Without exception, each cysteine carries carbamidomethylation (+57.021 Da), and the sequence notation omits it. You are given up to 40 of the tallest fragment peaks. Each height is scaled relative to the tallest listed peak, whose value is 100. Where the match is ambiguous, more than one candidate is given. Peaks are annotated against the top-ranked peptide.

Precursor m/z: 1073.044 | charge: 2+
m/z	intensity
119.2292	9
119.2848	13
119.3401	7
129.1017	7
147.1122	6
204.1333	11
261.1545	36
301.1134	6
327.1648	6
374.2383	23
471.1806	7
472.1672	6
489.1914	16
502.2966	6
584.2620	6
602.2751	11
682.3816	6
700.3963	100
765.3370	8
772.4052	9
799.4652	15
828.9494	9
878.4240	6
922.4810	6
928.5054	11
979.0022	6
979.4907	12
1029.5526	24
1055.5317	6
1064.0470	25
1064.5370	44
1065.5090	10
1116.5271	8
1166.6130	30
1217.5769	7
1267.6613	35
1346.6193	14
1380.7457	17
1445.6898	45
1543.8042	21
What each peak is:
ion	m/z
y1	147.1122
y2	204.1333
y3	261.1545
y4	374.2383
y5	502.2966
y7	700.3963
y8	799.4652
y9	928.5054
y10	1029.5526
y11	1166.6130
y12	1267.6613
y13	1380.7457
y14	1543.8042
y14^2	772.4052
y15^2	828.9494
y18^2	979.0022
b5	489.1914
b6	602.2751
b7	765.3370
b8	878.4240
b10	1116.5271
b11	1217.5769
b12	1346.6193
b13	1445.6898
y1-H2O	129.1017
y7-H2O	682.3816
b5-H2O	471.1806
b5-NH3	472.1672
b6-H2O	584.2620
parent-NH3^2	1064.5370
int NGE	301.1134
int PTQ	327.1648
Best match: STNGEIYLTHTEVPTQLGGK
Conf.: confident
Chemical formula: C93H149N25O33 | Theoretical neutral mass: 2144.0750 Da | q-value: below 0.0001 | Observed mass: 2144.073 Da | Order not fixed by the main ion series: S1-T2, N3-E5, P14-T15

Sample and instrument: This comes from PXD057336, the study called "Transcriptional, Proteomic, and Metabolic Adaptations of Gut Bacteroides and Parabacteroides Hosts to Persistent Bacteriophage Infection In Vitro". Proteolysis: trypsin. The instrument in this experiment was Orbitrap Exploris 480; ions were fragmented by HCD.